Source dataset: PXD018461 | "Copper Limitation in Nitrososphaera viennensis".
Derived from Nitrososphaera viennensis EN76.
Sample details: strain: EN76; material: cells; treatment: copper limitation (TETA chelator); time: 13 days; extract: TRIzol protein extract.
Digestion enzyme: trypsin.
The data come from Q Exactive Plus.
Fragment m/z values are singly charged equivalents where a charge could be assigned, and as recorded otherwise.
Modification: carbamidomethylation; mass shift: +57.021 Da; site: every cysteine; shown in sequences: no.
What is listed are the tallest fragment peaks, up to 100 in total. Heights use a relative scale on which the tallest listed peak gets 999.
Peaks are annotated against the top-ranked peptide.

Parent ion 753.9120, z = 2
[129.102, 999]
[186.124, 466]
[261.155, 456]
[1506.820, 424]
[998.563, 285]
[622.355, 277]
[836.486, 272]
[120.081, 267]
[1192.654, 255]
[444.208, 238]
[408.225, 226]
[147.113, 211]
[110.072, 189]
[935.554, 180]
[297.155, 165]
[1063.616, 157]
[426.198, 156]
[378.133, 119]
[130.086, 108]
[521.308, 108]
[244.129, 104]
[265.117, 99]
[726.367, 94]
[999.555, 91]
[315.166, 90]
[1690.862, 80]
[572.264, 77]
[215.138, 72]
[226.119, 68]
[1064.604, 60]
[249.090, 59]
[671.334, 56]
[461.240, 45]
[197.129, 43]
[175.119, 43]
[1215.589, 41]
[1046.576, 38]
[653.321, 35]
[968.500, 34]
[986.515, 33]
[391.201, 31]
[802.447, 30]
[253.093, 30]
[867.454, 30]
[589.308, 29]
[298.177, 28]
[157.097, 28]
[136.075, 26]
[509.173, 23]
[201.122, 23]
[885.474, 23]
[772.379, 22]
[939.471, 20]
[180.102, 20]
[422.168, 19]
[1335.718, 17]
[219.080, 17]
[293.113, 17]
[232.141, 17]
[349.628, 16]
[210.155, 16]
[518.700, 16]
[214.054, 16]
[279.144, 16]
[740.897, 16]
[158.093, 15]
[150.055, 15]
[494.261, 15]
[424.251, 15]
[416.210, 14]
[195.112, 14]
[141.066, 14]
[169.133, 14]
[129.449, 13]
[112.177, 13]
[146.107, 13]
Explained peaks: y1 = 147.113, y2 = 261.155, y3 = 408.225, y4 = 521.308, y5 = 622.355, y7 = 836.486, y8 = 935.554, y9 = 1063.616, y10 = 1192.654, b3 = 315.166, b4 = 444.208, b5 = 572.264, b6 = 671.334, b7 = 772.379, b8 = 885.474, b9 = 986.515, y1-H2O = 129.102, y1-NH3 = 130.086, y2-NH3 = 244.129, y3-NH3 = 391.201, b3-H2O = 297.155, b4-H2O = 426.198, b6-H2O = 653.321, b8-H2O = 867.454, b9-H2O = 968.500, a4 = 416.210, precursor = 1506.820, int. GK = 186.124, int. TI-H2O = 197.129, int. VT = 201.122, int. TI = 215.138, F immonium = 120.081
Ranking: {"[+42.0106]-SGKEQVTITLFNK": "firm"}
Error: +0.3 ppm
Explained intensity: 75%
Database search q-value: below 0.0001
From protein: Small ribosomal subunit protein uS7 (rps7, A0A060HG35)
Location: 2-14
Species: Nitrososphaera viennensis
Measured neutral mass: 1505.809 Da